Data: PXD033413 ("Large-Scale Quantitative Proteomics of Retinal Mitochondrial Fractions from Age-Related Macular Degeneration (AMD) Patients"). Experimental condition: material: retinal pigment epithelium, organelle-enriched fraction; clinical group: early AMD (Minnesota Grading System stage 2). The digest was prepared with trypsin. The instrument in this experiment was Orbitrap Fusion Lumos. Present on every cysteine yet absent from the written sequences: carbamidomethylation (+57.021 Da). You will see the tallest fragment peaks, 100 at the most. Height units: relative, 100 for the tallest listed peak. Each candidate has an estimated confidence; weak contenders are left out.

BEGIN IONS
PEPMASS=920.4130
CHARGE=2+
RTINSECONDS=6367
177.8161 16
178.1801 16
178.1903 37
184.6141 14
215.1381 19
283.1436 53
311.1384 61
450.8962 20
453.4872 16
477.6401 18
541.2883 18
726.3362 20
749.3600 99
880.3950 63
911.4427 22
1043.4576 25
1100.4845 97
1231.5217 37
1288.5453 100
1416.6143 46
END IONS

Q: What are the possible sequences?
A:
1. YFLQGMGYMPSASMTR (firm, 99%)

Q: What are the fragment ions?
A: 1288.55 y(12) | 749.36 y(7) | 1100.48 y(10) | 880.40 y(8) | 311.14 b(2) | 283.14 a(2) | 1416.61 y(13) | 1231.52 y(11) | 1043.46 y(9)

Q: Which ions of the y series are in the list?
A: y7, y8, y9, y10, y11, y12 and y13.

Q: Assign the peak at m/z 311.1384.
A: The signal at m/z 311.1384 is annotated b(2): the first 2 residues (YF), charge 1+.

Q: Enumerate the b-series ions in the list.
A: b2.